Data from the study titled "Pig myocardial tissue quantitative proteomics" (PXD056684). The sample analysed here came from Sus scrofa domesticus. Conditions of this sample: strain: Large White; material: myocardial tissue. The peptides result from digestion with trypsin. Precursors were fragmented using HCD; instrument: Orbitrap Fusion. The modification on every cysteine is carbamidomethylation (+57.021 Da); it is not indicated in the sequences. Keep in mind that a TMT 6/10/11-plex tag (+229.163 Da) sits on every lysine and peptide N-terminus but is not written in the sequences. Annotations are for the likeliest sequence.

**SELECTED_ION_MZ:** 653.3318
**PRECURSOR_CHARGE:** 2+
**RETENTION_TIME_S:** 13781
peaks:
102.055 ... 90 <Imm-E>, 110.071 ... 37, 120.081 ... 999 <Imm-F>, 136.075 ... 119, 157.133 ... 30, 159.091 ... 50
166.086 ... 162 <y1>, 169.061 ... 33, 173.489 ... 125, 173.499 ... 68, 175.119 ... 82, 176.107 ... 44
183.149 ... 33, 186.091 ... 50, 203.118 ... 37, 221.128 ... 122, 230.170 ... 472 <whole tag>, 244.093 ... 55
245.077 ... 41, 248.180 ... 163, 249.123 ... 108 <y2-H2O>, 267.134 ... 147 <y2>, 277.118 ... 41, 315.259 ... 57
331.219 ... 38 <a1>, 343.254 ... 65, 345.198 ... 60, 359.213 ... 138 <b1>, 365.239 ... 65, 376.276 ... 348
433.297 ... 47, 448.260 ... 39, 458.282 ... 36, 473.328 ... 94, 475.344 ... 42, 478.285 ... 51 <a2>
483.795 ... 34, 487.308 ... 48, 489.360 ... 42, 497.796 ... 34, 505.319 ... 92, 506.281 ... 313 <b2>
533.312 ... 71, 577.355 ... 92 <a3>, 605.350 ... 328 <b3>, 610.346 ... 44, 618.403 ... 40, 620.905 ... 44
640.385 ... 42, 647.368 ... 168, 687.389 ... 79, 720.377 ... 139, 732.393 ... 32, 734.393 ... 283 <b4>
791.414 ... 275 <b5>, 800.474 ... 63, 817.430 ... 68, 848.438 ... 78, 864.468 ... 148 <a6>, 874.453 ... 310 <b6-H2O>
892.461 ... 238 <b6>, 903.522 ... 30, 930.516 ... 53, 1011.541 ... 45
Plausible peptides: {"EFVEGTFTF": "confident, 99%"}
Mods: only the fixed ones
Calculated monoisotopic mass: 1304.6492 Da
Explained intensity: 56%
Bonds covered: 8 of 8
Observed mass: 1304.649 Da
Cleavage: one end was not made by the enzyme